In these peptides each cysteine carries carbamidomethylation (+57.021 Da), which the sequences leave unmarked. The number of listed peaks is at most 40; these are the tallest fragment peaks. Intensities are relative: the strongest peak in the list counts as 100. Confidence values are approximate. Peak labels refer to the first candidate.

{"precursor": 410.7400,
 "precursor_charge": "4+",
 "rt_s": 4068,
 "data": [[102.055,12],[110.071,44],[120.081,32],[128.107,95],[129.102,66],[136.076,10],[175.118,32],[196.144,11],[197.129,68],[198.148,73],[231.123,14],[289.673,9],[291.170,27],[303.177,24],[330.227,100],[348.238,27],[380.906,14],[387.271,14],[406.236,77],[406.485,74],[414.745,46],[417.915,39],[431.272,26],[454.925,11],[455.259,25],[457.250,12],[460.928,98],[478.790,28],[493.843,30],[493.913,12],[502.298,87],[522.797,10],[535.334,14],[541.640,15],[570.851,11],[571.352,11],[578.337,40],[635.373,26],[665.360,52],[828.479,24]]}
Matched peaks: E immonium = 102.055, H immonium = 110.071, F immonium = 120.081, y1 = 175.118, y4(2+) = 289.673, y2 = 303.177, y9(3+) = 380.906, parent-H2O(4+) = 406.236, parent-NH3(4+) = 406.485, y6(2+) = 414.745, y3 = 431.272, y7(2+) = 478.790, b9-H2O(2+) = 522.797, y8(2+) = 535.334, y9(2+) = 570.851, y9(2+)+i = 571.352, y4 = 578.337, y10(2+) = 635.373, y6 = 828.479
Peptide candidates:
- QLEEALKHLFKQR, confident, 99%
Molecular formula: C74H122N22O20; Theoretical neutral mass: 1638.9206 Da; Matched intensity: 39%; Protein: Guanosine-3',5'-bis(diphosphate) 3'-pyrophosphohydrolase MESH1 (HDDC3, Q8N4P3); Precursor neutral mass: 1638.931 Da; Order taken from the database: Q1-E3, H8-L9

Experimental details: In terms of species, the sample is from Homo sapiens. Sample details: clinical group: acute myeloid leukemia; method: Q Exactive LC-MS/MS. The sample was digested using trypsin. Fragmentation = HCD.